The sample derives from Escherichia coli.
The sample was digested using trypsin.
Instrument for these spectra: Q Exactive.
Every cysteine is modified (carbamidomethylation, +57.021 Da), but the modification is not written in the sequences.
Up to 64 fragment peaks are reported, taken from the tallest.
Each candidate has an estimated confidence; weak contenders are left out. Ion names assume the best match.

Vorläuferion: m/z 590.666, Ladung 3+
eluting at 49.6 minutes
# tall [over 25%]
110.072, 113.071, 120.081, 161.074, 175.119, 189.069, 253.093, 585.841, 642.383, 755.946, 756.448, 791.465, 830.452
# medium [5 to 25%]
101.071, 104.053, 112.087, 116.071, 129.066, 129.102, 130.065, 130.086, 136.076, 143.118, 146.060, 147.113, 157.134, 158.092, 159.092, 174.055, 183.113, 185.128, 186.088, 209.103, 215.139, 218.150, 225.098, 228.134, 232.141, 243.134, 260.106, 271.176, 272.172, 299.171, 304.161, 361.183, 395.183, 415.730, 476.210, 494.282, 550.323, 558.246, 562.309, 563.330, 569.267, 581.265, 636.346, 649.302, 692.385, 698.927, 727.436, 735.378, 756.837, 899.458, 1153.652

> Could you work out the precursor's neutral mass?
Take the m/z, subtract 1.00728, multiply what remains by 3, and you get 1768.976 Da.

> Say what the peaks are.
101.071 is AG-28 internal, 104.053 is Imm-M, 112.087 is Imm-R-17, 120.081 is Imm-F, 129.066 is AG internal, 157.134 is IA-28 internal, 158.092 is y1-17, 161.074 is a2, 175.119 is y1, 185.128 is IA internal, 186.088 is AGG internal, 189.069 is b2, 228.134 is GGL internal, 260.106 is b3, 299.171 is AGGL internal, 415.730 is y8(2+), 550.323 is y10(2+), 585.841 is y11(2+), 636.346 is y6, 642.383 is y12(2+), 698.927 is y13(2+), 727.436 is y14(2+), 755.946 is y15(2+), 756.448 is y15(2+) isotope, 791.465 is y16(2+), 830.452 is y8, 1153.652 is y11-17

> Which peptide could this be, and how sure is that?
1. GMAGGLIAIRPPVGSAFR (prob. 99%)

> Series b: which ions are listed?
b2 and b3.

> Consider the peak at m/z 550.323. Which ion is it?
Assignment for m/z 550.323: y10(2+), i.e. the last 10 residues (IRPPVGSAFR), charge 2+.